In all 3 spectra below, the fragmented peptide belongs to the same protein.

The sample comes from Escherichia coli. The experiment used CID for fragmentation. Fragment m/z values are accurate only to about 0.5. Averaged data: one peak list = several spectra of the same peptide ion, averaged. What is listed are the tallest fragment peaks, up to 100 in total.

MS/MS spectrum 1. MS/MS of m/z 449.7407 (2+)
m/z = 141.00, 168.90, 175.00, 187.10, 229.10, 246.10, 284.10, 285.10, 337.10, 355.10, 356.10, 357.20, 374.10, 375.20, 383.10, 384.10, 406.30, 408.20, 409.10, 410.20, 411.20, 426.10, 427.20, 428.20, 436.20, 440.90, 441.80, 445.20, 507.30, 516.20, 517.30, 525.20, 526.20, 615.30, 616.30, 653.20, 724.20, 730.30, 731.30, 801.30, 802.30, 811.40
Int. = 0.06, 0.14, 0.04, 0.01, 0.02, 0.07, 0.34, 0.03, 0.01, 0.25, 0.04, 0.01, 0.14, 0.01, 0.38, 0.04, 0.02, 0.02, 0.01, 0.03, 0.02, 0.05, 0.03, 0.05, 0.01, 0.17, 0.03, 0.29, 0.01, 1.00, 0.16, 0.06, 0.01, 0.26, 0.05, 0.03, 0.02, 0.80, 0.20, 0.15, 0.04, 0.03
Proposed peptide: PADVAAQAR (firm, 99%)
Peak assignments: 516.20 is y5, 730.30 is y7, 383.10 is b4, 284.10 is b3, 445.20 is y4, 615.30 is y6, 355.10 is a4, 731.30 is y7 13C, 440.90 is prec-H2O^2, 517.30 is y5 13C, 801.30 is y8, 374.10 is y3, 168.90 is b2, 246.10 is y2, 141.00 is a2, 525.20 is b6, 616.30 is y6 13C, 428.20 is y4-NH3, 426.10 is a5, 384.10 is b4 13C, 802.30 is y8 13C, 175.00 is y1, 653.20 is b7, 229.10 is y2-NH3, 724.20 is b8, 375.20 is y3 13C, 526.20 is b6 13C

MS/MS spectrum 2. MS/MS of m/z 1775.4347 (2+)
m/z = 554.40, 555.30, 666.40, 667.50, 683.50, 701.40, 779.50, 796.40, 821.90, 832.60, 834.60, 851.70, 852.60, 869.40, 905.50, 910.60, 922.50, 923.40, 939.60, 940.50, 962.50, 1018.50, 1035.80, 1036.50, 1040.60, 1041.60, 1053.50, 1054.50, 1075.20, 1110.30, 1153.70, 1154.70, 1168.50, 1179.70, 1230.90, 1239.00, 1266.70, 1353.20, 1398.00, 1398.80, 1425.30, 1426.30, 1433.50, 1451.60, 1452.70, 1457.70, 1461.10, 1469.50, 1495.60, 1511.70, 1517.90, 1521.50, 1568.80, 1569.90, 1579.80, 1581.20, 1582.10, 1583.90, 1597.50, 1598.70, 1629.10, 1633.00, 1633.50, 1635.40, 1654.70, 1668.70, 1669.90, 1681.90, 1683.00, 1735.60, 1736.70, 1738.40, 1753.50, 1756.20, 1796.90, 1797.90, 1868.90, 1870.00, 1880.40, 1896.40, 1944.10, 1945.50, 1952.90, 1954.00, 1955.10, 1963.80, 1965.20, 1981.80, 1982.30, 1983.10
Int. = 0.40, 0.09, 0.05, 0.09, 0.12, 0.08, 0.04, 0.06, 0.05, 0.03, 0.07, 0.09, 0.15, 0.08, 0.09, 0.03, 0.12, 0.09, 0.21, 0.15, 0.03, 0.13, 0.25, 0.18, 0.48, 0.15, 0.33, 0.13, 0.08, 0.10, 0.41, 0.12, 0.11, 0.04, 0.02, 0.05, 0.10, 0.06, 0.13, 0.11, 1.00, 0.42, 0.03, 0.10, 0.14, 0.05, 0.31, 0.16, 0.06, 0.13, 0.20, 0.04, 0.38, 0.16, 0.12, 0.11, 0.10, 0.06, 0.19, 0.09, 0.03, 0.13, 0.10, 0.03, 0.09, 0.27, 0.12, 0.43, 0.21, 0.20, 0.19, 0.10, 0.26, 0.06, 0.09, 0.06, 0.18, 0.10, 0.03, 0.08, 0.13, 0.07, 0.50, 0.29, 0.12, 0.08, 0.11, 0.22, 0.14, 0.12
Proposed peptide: TIATENAPAAIGPYVQGVDLGNMIITSGQIPVNPK (firm, 99%)
Peak assignments: 1425.30 is y28^2, 1952.90 is y19, 1040.60 is y10, 1681.90 is y16, 1153.70 is y11, 554.40 is y5, 1568.80 is y15, 1053.50 is b11, 1461.10 is y29^2, 1954.00 is y19 13C, 1981.80 is b20, 1683.00 is y16 13C, 939.60 is y9, 1517.90 is y30^2, 1868.90 is b19, 1036.50 is b11-NH3, 1569.90 is y15 13C, 1469.50 is b15, 852.60 is y8, 1041.60 is y10 13C, 1452.70 is b15-NH3, 1633.00 is y32^2, 1054.50 is b11 13C, 1511.70 is y14, 1579.80 is b16-H2O, 922.50 is b10-H2O or y9-NH3, 1154.70 is y11 13C, 1266.70 is y12, 1451.60 is b15-H2O, 1870.00 is b19 13C, 1110.30 is b12, 555.30 is y5 13C, 1654.70 is b17, 1796.90 is y17, 667.50 is y6, 701.40 is b7, 869.40 is b9, 834.60 is y8-H2O, 1797.90 is y17 13C, 1179.70 is a13

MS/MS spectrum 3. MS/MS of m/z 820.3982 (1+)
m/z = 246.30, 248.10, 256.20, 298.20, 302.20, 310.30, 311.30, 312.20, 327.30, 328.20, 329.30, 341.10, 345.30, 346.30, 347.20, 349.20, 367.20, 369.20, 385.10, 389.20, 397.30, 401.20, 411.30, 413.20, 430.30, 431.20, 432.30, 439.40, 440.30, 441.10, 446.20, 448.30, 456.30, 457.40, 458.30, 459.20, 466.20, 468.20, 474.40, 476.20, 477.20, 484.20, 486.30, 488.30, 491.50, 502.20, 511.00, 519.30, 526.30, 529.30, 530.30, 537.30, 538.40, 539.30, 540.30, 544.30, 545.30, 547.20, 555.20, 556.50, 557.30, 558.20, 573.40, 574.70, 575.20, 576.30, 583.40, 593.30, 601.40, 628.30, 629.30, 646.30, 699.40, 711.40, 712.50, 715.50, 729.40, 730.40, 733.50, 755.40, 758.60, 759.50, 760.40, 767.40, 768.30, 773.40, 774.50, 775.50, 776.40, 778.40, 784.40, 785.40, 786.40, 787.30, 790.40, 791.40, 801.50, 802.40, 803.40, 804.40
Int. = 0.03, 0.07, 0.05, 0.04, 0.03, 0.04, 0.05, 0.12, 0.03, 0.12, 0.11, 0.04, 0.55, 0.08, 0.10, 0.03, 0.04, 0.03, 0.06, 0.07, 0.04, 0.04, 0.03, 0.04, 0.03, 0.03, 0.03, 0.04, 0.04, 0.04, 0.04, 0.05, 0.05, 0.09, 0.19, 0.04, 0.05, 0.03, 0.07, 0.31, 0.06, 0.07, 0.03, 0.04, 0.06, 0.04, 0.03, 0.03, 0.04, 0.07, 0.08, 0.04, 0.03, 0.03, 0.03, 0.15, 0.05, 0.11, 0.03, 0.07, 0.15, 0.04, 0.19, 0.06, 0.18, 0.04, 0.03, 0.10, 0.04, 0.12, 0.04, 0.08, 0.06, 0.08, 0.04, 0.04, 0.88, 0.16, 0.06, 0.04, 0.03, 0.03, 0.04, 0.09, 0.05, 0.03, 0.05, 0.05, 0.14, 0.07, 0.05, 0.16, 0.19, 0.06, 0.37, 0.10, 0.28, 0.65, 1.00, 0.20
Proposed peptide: SC[Carbamidomethyl]VEVAR (firm, 99%)
Peak assignments: 803.40 is prec-NH3, 802.40 is prec-H2O, 345.30 is y3, 476.20 is b4, 458.30 is b4-H2O, 573.40 is y5, 575.20 is b5, 557.30 is b5-H2O, 628.30 is b6-H2O, 328.20 is y3-NH3, 347.20 is b3, 477.20 is b4 13C, 558.20 is b5-H2O 13C, 459.20 is b4-H2O 13C, 576.30 is b5 13C, 629.30 is b6-H2O 13C

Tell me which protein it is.
2-iminobutanoate/2-iminopropanoate deaminase (ridA, P0AF93).

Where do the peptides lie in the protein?
TIATENAPAAIGPYVQGVDLGNMIITSGQIPVNPK (4-38), PADVAAQAR (43-51), SCVEVAR (106-112).

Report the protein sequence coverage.
Out of 128 residues, 51; that is 40%.